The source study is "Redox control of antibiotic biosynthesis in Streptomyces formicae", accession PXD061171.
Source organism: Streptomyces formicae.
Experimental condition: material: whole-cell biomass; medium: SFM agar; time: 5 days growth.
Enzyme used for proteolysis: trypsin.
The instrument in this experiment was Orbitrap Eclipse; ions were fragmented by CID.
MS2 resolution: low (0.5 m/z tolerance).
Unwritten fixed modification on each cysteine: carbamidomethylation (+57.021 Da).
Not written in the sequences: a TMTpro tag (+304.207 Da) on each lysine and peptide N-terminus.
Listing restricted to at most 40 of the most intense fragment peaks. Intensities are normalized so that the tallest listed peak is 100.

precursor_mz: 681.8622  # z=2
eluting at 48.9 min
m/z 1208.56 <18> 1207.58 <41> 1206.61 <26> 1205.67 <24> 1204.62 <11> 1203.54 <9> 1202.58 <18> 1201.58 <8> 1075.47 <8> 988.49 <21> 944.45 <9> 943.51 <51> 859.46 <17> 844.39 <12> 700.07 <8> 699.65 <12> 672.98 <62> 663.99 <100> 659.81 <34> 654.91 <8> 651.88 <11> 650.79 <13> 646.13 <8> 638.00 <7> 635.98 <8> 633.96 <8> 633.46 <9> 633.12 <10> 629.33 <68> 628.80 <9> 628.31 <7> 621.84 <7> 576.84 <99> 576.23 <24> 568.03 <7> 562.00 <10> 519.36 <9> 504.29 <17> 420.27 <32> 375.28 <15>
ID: DVGGPEESIR
Confidence: near certain, 99%
Modified residues: only the fixed ones; Formula: C51[13C]7H96N14[15N]2O21; Precursor mass error: -1.0 ppm; Intensity explained: 33%; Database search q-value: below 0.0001; Protein: Cobalt-precorrin-2 C20-methyltransferase / Cobalt-precorrin-3b C17-methyltransferase (KY5_6084, A0A291QHM2); Location: 472-481; Taxon: Streptomyces formicae
Marked peaks:
375.28: y3
420.27: b1
504.29: y4
519.36: b2
576.23: b3
633.46: b4 or y5
672.98: prec-H2O²⁺
844.39: y8
859.46: b6
943.51: y9
944.45: y9 isotope
988.49: b7
1075.47: b8